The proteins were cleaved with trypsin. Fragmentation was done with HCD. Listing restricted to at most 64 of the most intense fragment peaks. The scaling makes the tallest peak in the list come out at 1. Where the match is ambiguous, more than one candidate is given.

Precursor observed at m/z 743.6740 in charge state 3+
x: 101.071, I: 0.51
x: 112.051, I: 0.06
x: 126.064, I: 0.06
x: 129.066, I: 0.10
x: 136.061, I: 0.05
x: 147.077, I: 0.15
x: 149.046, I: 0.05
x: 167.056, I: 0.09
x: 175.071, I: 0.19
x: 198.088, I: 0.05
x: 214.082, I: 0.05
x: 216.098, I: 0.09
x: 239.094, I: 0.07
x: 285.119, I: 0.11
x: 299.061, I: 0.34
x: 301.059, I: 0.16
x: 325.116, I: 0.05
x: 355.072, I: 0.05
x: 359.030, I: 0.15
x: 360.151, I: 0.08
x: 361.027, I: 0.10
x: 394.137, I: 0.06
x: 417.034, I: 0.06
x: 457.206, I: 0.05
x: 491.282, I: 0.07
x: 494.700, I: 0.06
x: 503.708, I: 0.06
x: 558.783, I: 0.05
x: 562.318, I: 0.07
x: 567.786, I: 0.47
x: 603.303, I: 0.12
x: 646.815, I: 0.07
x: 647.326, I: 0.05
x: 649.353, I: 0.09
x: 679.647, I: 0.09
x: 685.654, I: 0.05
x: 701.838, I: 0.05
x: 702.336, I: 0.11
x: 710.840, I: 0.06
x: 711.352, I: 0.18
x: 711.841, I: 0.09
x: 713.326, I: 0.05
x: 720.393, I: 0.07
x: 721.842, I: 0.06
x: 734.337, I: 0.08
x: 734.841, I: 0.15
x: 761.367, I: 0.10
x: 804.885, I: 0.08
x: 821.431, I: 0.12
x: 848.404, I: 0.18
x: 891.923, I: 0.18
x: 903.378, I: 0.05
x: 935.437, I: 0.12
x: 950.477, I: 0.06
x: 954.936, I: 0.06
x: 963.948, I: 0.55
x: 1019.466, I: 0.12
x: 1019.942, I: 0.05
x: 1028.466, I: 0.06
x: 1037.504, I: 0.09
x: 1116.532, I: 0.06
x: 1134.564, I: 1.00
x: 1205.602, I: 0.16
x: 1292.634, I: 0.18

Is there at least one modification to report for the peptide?
None to report.

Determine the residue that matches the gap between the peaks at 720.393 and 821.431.
Observed 101.038, residue mass 101.048, matched to threonine (T).

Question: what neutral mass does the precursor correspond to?
2228.000 Da [(m/z − 1.00728) × 3].

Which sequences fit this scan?
1. SSQGSSSSTQSAPSETASASKEK (99%)

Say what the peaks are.
immonium Q 101.071; a2 147.077; b2 175.071; int(SQ-18) 198.088; int(SQ) 216.098; b3-18 285.119; b4 360.151; y4 491.282; y11-18^2 558.783; y5 562.318; y11^2 567.786; y12^2 603.303; y13^2 646.815; y6 649.353; y21^3 685.654; y14-18^2 701.838; y14-17^2 702.336; y7 720.393; y15^2 761.367; y16^2 804.885; y8 821.431; y17^2 848.404; y18^2 891.923; y19^2 935.437; y9 950.477; y20-18^2 954.936; y20^2 963.948; y21-17^2 1019.466; y10 1037.504; y11 1134.564; y12 1205.602; y13 1292.634